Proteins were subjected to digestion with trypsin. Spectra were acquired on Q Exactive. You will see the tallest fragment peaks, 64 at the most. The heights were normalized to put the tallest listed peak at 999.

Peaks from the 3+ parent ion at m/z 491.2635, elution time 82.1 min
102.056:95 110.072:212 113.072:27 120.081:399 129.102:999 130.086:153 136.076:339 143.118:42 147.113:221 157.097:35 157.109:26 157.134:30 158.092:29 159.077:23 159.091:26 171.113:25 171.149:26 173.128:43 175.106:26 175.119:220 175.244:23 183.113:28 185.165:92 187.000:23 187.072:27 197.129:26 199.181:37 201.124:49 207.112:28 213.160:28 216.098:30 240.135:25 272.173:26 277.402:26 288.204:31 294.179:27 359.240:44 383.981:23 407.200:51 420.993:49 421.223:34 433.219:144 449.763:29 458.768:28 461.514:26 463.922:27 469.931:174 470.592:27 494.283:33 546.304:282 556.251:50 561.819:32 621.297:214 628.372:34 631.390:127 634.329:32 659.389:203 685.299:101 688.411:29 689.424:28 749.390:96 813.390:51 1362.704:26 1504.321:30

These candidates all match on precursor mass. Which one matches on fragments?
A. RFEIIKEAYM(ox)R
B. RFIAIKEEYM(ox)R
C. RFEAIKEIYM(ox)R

A, that is, RFEIIKEAYM(ox)R. How many b and y ions does each candidate match? 10 for A, 2 for B and 3 for C.

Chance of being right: 99%
Fragment annotation: [(102.056, "imm E"), (120.081, "imm F"), (136.076, "imm Y"), (157.109, "y1-H2O"), (158.092, "y1-NH3"), (175.119, "y1"), (407.200, "y6++"), (433.219, "b3"), (449.763, "b7-H2O++"), (458.768, "b7++"), (469.931, "p-CH4SO+++"), (494.283, "b8++"), (546.304, "b4"), (556.251, "y4"), (621.297, "y5-CH4SO"), (631.390, "a5"), (659.389, "b5"), (685.299, "y5"), (749.390, "y6-CH4SO"), (813.390, "y6")]